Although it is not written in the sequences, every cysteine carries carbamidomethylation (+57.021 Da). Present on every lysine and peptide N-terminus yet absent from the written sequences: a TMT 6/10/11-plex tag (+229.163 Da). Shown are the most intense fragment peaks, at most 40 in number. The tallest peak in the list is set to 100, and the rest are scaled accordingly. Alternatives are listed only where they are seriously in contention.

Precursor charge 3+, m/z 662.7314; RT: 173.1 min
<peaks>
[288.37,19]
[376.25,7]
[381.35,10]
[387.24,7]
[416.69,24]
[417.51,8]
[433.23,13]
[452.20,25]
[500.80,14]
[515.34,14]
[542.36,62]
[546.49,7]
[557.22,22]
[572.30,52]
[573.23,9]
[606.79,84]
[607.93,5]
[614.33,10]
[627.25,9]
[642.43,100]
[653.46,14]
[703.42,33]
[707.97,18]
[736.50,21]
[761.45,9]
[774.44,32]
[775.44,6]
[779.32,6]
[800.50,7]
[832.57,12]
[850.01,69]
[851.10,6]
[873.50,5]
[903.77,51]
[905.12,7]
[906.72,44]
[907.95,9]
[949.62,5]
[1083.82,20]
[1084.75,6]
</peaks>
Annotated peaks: 288.37 (y2 +IR) | 387.24 (y3 +V) | 515.34 (y4 +Q) | 572.30 (y5 +G) | 703.42 (y6 +M) | 774.44 (y7 +A) | 873.50 (y8 +V) | 1083.82 (y10 +PL) | 542.36 (y10^2) | 779.32 (y15^2) | 614.33 (b4) | 761.45 (b5 +F) | 381.35 (b5^2) | 832.57 (b6 +A) | 903.77 (b7 +A) | 500.80 (b8^2 +P) | 557.22 (b9^2 +L) | 606.79 (b10^2 +V) | 642.43 (b11^2 +A) | 707.97 (b12^2 +M) | 736.50 (b13^2 +G) | 800.50 (b14^2 +Q) | 850.01 (b15^2 +V) | 906.72 (b16^2 +I) | 573.23 (y5 iso1) | 775.44 (y7 iso1) | 1084.75 (y10 iso1)
Likeliest peptide: SIALFAAPLVAMGQVIR [99%]
Mods: only the fixed ones | Observed mass: 1985.172 Da | Termini: one end was not made by the enzyme | Order not shown by the fragments: S1-I2, A3-L4

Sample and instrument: Sample organism: Paratrimastix pyriformis. The sample was digested using trypsin. Setup: Orbitrap Fusion, CID. MS2 resolution: low (0.5 m/z tolerance).